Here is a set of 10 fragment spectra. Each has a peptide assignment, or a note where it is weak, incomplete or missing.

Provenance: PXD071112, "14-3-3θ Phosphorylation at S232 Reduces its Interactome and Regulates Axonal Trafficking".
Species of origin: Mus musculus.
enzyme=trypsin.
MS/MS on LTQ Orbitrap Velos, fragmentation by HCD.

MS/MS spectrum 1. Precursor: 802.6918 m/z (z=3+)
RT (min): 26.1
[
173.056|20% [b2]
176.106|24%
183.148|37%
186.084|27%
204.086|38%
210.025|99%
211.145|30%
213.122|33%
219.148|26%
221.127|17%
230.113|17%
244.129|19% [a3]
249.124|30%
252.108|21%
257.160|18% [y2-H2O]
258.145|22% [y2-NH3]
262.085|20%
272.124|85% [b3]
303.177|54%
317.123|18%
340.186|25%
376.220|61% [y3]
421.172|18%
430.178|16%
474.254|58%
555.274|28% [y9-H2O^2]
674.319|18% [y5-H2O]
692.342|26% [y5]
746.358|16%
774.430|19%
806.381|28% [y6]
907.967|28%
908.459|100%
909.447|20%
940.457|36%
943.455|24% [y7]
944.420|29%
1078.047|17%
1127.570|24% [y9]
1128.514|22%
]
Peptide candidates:
* GDVFTC[Carbamidomethyl]SVM[Oxidation]HEALHNH[Oxidation]YTQK: speculative

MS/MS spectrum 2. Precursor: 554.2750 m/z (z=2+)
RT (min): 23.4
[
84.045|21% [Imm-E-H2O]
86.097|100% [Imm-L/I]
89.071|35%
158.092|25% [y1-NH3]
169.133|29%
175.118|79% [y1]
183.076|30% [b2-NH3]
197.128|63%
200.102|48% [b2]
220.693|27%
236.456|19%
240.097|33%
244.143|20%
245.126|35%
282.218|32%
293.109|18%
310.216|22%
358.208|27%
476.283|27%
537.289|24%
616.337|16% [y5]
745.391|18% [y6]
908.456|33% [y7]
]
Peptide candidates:
* AQYEEIAQR: good
Mods: none
Explained intensity: 47%
Residues whose order the peaks leave open: A1-Q2, E5-Q8

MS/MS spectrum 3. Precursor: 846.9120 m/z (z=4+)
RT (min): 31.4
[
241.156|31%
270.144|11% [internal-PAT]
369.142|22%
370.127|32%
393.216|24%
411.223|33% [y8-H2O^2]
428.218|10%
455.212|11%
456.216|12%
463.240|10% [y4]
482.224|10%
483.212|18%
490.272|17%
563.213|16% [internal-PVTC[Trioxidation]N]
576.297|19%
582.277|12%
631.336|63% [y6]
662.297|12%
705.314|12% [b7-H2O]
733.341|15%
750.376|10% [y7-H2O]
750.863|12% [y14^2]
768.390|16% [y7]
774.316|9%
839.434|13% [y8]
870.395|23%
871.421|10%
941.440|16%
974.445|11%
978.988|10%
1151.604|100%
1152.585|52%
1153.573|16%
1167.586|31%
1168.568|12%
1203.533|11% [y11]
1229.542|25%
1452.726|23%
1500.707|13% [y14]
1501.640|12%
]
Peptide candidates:
* QSSGLYSLSSVVSVTSSSQPVTC[Trioxidation]NVAHPATNTK: tentative

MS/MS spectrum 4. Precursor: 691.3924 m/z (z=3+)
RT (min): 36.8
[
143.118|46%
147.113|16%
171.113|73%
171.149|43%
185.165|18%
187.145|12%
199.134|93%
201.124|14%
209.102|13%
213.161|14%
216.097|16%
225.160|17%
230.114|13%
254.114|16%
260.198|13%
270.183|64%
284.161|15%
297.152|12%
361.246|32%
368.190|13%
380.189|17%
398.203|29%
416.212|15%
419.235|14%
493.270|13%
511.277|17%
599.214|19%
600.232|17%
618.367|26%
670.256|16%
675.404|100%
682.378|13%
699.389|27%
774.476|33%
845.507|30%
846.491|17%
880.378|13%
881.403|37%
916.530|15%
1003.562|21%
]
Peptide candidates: unidentified

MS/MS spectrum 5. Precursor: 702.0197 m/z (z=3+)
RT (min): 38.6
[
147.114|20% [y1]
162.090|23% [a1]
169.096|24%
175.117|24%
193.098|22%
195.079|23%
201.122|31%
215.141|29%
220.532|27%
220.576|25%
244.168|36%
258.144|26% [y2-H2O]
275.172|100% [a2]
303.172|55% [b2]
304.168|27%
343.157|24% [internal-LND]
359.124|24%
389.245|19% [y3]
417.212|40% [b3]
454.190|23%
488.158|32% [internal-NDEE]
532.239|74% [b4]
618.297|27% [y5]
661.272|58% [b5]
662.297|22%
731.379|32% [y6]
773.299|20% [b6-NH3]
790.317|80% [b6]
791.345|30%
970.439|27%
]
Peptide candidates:
* [Delta:H(2)C(2)]-YLNDEELITQQLNDLEK: good
Mods: an acetaldehyde adduct on the N-terminus
Explained intensity: 61%
Protein's organism: Mus musculus
Residues whose order the peaks leave open: Y1-L2, L7-Q11, N13-D14, L15-E16

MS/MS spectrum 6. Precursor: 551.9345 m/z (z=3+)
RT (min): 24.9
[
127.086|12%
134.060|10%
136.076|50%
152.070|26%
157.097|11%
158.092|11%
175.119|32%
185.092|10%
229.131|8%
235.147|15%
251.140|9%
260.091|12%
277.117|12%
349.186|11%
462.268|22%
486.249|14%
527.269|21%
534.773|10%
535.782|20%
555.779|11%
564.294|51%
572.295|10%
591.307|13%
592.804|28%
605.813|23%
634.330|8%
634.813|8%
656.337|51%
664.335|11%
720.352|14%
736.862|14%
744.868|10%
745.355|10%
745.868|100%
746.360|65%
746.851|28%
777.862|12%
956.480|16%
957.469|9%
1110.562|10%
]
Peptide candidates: not identified

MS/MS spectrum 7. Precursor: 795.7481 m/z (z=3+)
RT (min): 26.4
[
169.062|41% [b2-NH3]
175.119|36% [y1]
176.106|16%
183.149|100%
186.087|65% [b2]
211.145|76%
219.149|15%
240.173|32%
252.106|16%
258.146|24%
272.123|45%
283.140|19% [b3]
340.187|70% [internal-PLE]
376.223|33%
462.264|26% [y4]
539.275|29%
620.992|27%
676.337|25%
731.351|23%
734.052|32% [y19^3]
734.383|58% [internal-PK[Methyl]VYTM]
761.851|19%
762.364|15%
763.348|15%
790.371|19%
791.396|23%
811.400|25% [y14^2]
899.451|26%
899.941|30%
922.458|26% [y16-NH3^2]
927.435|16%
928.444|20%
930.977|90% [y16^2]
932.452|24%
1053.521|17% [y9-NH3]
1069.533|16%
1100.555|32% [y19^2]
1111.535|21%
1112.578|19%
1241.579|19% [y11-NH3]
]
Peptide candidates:
* GQPLEPK[Methyl]VYTMGPPREELSSR: speculative

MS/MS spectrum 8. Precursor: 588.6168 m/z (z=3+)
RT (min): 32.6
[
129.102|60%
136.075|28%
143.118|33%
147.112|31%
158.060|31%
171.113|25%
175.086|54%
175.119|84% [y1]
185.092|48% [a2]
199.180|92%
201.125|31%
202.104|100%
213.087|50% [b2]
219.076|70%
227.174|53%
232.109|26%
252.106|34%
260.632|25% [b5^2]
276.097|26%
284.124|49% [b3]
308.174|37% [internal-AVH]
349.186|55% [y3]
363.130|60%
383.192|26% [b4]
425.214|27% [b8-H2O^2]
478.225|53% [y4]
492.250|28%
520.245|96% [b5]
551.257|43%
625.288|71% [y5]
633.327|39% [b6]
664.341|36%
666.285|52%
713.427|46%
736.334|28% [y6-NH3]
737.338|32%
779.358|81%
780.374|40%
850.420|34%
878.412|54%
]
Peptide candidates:
* [Delta:H(2)C(2)]-ADAVHLFSGSQFESSR: good
Mods: an acetaldehyde adduct on the N-terminus
Explained intensity: 36%
Protein's organism: Mus musculus
Residues whose order the peaks leave open: A1-D2, F7-Q11

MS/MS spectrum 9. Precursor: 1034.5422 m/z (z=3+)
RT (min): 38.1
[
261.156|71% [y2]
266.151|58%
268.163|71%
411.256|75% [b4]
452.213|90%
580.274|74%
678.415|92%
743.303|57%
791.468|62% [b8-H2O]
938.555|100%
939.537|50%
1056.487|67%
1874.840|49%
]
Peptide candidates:
* SIPLEGLVQSELM[Oxidation]HLPSGKVGFSKAMSNK picked at isotope +1: speculative
* SIPLEGLVQSELMHLPSGKVGFSKAM[Oxidation]SNK picked at isotope +1: speculative
* SIPLEGLVQSELM[Oxidation]HLPSGKVGFSKAMSN[Deamidated]K: speculative

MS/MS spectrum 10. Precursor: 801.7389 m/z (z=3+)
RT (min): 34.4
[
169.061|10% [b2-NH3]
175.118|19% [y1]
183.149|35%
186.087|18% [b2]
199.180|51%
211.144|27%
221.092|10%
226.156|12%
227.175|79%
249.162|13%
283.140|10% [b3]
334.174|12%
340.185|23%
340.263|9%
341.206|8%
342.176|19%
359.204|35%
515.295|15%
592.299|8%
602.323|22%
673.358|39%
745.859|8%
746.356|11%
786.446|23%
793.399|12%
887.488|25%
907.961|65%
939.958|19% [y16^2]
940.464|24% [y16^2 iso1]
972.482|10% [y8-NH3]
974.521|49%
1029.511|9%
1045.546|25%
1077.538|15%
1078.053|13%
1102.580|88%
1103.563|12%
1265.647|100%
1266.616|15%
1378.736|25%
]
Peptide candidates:
* GQPLEPKVYTM[Oxidation]GPP[Oxidation]REELSSR: speculative
* GQPLEP[Oxidation]KVYTM[Oxidation]GPPREELSSR: speculative
* GQPLEPKVYTM[Oxidation]GP[Oxidation]PREELSSR: speculative